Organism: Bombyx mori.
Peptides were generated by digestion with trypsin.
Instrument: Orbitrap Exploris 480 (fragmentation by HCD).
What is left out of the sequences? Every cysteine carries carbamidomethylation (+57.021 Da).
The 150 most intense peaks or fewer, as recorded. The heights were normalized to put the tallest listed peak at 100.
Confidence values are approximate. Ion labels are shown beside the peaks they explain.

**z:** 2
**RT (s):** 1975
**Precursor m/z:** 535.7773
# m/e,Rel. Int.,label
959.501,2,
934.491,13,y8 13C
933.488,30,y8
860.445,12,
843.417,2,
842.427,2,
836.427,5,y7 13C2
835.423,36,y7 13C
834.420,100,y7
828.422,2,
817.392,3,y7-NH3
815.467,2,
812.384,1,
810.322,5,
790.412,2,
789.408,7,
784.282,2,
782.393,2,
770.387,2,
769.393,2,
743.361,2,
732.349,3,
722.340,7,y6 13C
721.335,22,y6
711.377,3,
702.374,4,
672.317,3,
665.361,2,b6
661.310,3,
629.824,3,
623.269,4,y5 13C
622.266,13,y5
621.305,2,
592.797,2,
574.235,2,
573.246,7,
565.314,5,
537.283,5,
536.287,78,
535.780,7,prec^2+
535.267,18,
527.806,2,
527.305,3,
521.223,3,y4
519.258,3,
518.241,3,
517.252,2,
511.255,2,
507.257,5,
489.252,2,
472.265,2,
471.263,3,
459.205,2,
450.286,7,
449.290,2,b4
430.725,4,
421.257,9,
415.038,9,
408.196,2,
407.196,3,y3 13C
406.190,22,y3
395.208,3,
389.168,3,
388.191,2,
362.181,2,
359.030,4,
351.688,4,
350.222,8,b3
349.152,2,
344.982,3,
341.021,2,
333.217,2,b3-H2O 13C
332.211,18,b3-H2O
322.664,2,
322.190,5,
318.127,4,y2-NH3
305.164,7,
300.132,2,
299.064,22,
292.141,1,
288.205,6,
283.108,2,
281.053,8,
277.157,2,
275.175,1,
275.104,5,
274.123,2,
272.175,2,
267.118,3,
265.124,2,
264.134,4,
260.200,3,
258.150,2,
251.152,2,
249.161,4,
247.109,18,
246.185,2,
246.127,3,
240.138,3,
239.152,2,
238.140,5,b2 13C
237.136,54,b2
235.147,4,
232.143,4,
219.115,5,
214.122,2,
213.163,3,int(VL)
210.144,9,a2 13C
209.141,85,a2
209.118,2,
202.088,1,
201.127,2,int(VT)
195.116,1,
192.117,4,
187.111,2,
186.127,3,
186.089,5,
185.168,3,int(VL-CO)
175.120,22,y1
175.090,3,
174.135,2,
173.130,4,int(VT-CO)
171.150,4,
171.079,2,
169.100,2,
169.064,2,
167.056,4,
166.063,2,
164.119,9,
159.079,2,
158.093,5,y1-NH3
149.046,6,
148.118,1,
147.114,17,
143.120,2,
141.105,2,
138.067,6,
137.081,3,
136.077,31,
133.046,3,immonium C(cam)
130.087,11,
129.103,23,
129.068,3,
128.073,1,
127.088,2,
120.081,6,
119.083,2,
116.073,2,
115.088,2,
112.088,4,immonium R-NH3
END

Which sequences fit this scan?
#1 HVLVTDACR [secure, 99%]

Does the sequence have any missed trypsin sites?
No, none.